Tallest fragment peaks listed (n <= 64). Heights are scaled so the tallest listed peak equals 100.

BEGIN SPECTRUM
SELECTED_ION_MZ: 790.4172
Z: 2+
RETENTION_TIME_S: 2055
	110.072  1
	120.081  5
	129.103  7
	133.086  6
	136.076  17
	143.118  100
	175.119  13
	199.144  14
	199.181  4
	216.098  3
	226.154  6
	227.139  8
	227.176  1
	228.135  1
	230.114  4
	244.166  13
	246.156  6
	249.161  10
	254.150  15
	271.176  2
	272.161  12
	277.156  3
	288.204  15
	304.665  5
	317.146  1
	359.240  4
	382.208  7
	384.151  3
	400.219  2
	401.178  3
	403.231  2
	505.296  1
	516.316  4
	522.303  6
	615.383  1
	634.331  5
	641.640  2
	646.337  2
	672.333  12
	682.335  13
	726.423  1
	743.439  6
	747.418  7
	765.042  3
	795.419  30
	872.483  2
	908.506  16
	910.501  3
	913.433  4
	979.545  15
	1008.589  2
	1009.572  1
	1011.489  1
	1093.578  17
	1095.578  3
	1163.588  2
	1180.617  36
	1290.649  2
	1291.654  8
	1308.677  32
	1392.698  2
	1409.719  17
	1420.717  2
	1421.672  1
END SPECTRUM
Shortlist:
#1 (cam)-ITQSNAILC(cam)YIAR, 85%
Formula: C68H114N20O21S
Monoisotopic mass: 1578.8188 Da
Precursor error: +0.7 ppm
Share of listed intensity explained: 77%
Backbone bonds with an ion: 12 of 12
Observed mass: 1578.820 Da
Annotated peaks:
136.076,immonium Y
143.118,a1
175.119,y1
199.181,internal IL-CO
216.098,internal QS
227.176,internal IL
230.114,internal TQ
244.166,a2
246.156,y2
249.161,internal YI-CO
254.150,b2-H2O
272.161,b2
277.156,internal YI
317.146,internal TQS
359.240,y3
382.208,b3-H2O
400.219,b3
401.178,internal QSNA
522.303,y4
672.333,b6
682.335,y5
795.419,y6
908.506,y7
979.545,y8
1093.578,y9
1163.588,y10-NH3
1180.617,y10
1291.654,y11-NH3
1308.677,y11
1392.698,y12-NH3
1409.719,y12

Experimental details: In terms of species, the sample is from Homo sapiens. Conditions of this sample: material: cell lysate GST pull-down; extract: GST affinity purification, tryptic peptides. The enzyme used for digestion was trypsin. Setup: Q Exactive, HCD.